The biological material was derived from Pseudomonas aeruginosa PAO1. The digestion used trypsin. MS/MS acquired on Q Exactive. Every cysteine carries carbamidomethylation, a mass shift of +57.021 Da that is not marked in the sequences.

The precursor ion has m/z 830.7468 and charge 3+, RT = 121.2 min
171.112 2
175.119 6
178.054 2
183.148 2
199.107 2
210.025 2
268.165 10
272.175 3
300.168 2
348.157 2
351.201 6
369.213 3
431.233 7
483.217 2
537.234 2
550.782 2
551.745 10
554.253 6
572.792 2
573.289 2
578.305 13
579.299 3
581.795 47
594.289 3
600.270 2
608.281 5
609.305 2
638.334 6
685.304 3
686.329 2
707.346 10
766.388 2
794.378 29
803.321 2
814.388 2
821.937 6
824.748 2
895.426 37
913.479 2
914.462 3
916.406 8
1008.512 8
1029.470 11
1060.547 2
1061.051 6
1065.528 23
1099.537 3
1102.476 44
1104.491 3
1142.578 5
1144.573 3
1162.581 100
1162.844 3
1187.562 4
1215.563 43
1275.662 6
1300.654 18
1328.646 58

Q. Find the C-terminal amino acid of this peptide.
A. It is arginine (R).

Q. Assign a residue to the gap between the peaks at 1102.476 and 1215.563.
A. gap=113.087; residue=leucine or isoleucine (L/I); residue mass=113.084

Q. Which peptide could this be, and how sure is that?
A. WIDERGDTEILPGLTSEFGQAR - very strong

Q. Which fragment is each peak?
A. 171.112 = int GL | 175.119 = y1 | 268.165 = int LPG | 272.175 = a2 | 300.168 = b2 | 369.213 = int PGLT | 431.233 = y4 | 551.745 = b9²⁺ | 572.792 = y11-H2O²⁺ | 573.289 = y11-NH3²⁺ | 578.305 = y5 | 581.795 = y11²⁺ | 608.281 = b10²⁺ | 638.334 = y12²⁺ | 707.346 = y6 | 794.378 = y7 | 824.748 = parent-H2O³⁺ | 895.426 = y8 | 1008.512 = y9 | 1065.528 = y10 | 1102.476 = b9 | 1144.573 = y11-H2O | 1162.581 = y11 | 1187.562 = a10 | 1215.563 = b10 | 1275.662 = y12 | 1300.654 = a11 | 1328.646 = b11

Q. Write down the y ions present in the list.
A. y1, y4, y5, y6, y7, y8, y9, y10, y11 and y12.

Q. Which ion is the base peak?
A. The signal at m/z 1162.581 corresponds to y11, namely the last 11 residues (PGLTSEFGQAR), charge 1+.

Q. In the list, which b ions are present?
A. b2, b9, b10 and b11.

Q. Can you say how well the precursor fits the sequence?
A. Referenced to the computed m/z of 830.7468, the error is 0.0 ppm.